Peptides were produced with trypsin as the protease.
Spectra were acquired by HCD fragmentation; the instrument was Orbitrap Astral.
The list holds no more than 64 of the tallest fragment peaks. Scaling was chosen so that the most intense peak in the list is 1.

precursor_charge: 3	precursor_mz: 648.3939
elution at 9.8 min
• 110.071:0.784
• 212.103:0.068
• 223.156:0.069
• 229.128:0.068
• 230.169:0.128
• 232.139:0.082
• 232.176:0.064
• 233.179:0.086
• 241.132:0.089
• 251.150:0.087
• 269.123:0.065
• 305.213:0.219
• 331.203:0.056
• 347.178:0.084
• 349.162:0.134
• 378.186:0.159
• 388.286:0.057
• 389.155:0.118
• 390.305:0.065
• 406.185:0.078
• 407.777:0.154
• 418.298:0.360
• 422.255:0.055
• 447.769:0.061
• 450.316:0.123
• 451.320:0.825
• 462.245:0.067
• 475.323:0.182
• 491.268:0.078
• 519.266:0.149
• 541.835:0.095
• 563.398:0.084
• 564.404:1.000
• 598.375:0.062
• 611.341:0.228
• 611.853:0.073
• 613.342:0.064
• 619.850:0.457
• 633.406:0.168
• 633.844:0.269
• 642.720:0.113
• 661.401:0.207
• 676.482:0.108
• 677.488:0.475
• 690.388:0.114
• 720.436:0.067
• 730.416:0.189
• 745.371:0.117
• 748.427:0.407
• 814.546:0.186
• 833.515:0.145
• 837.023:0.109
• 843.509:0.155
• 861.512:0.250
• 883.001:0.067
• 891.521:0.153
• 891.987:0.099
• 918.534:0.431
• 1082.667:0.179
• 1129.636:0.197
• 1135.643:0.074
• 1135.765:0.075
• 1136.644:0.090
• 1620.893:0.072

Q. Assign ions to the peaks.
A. imm(H) = 110.071, PN internal = 212.103, HL-CO internal = 223.156, HL internal = 251.150, GPN internal = 269.123, intact tag = 305.213, PNH internal = 349.162, a1 = 390.305, GPNH internal = 406.185, y4++ = 407.777, b1 = 418.298, y1 = 451.320, PNHL internal = 462.245, b2 = 475.323, y7++ = 541.835, y2 = 564.404, y8++ = 598.375, a3 = 633.406, b9++ = 633.844, p-NH3+++ = 642.720, b3 = 661.401, y3 = 677.488, b10++ = 690.388, a4 = 720.436, b4-H2O = 730.416, b4 = 748.427, y4 = 814.546, a5 = 833.515, b5-H2O = 843.509, b5 = 861.512, b6 = 918.534, y7 = 1082.667, b8 = 1129.636

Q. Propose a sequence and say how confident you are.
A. [TMTpro]-LGWSIGPNHLIK[TMTpro], 0.99

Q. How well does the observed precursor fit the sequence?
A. Theoretical m/z 648.3956; mass error -2.6 ppm.

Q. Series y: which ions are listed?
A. y1, y2, y3, y4, y7 and y8.

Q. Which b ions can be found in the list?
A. b1, b2, b3, b4, b5, b6, b8, b9 and b10.